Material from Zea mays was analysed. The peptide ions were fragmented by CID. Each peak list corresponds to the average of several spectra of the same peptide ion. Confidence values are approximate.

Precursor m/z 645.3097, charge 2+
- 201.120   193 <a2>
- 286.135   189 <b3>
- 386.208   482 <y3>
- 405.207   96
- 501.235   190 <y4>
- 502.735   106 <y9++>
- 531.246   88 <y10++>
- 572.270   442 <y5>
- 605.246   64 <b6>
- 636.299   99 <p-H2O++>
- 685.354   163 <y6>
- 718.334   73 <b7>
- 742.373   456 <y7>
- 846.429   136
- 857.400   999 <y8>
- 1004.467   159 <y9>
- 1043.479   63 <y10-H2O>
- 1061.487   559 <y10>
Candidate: DIGFN(+0.98)GLADPNR
Est. probability: 0.99
Not ruled out: none close
Modified residues: deamidation on N5
Molecular formula: C55H84N16O20
Calculated monoisotopic mass: 1288.6048 Da
Share of listed intensity explained: 95%
Bonds covered: 8 of 11
Protein match: Endochitinase A (CHIA, P29022)
Taxon: Zea mays
Order taken from the database: D1-I2, P10-R12